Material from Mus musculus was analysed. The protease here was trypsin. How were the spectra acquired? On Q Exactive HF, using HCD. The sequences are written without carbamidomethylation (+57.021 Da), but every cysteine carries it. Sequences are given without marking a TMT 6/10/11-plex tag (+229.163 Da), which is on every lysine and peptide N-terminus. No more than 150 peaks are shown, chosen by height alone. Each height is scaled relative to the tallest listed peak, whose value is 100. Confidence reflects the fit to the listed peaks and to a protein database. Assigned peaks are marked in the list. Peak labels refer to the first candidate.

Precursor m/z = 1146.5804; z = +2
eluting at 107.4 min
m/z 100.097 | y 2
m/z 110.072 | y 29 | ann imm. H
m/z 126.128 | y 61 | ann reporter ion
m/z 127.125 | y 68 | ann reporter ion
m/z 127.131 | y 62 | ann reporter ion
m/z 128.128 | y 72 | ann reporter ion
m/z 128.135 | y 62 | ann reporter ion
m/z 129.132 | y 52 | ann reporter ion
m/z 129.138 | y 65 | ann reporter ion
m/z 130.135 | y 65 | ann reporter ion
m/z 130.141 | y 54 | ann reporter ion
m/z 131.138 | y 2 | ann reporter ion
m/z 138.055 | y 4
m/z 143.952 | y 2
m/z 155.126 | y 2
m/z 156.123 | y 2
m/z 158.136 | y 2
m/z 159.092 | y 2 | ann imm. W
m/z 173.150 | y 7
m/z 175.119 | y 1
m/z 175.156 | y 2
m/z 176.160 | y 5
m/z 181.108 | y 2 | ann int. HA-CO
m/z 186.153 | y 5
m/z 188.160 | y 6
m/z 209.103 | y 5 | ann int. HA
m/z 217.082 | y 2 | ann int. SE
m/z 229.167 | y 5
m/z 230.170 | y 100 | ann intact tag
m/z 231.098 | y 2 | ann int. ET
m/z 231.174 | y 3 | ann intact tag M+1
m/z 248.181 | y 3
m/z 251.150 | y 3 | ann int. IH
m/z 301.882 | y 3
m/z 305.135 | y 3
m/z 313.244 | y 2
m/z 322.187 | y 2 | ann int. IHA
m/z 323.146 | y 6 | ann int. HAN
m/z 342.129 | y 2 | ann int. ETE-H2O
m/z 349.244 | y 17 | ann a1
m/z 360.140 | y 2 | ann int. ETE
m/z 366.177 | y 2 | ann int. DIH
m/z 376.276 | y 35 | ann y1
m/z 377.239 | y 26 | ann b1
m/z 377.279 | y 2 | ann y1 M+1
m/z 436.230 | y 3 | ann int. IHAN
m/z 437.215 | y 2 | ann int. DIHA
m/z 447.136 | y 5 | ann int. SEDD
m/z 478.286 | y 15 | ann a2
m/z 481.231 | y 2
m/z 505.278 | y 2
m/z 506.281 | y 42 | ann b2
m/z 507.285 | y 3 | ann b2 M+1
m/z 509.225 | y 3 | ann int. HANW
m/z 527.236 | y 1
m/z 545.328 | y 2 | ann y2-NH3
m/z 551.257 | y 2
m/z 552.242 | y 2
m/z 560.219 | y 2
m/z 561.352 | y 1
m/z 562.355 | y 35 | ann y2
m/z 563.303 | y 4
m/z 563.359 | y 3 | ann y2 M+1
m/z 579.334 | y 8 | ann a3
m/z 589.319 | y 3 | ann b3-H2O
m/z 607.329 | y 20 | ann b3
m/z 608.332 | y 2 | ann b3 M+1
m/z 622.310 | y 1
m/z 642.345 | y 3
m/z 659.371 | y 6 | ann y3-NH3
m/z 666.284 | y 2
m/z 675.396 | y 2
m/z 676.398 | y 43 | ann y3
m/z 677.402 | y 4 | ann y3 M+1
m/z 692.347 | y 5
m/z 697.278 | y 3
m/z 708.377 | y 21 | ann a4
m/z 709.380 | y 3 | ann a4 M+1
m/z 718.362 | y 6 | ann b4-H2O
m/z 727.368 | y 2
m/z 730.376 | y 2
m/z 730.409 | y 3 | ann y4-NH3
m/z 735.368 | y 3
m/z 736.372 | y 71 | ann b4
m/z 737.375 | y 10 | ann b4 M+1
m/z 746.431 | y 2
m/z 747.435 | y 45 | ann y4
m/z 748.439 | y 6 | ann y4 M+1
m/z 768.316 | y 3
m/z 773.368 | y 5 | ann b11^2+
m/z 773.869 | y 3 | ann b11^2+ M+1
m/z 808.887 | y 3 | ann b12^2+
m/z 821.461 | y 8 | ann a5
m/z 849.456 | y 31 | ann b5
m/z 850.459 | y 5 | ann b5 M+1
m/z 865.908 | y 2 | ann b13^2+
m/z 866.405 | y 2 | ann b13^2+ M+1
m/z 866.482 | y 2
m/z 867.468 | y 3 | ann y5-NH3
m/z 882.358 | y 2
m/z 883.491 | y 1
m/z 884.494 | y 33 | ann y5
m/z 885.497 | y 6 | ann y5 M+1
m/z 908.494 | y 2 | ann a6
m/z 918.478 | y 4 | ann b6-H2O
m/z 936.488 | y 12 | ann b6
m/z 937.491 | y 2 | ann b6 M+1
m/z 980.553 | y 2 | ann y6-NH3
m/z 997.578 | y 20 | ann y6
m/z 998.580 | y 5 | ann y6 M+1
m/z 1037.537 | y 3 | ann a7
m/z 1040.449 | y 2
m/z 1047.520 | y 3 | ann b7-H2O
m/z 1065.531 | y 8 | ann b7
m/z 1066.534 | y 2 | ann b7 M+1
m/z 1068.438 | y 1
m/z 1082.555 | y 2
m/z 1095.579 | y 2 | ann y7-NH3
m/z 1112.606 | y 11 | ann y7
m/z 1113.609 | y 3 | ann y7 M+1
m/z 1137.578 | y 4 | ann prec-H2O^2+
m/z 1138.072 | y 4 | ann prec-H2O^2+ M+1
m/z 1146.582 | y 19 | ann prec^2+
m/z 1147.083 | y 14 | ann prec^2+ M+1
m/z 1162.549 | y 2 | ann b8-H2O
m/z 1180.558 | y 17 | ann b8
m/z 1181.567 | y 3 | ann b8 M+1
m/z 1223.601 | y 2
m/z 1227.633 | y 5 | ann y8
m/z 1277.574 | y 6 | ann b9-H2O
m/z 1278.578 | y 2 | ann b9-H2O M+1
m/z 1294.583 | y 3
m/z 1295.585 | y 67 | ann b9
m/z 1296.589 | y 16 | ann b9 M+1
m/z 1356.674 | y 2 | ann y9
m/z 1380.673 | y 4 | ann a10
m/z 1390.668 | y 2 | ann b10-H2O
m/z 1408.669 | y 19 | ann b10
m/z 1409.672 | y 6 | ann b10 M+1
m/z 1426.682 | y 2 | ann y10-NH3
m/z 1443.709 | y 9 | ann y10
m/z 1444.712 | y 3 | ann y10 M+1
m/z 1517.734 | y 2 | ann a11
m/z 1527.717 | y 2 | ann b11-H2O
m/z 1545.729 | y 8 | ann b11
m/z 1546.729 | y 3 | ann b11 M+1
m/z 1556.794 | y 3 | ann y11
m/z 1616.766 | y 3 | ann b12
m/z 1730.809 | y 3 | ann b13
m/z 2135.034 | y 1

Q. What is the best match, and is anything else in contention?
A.
#1 FETEISEDDIHANWK (99%)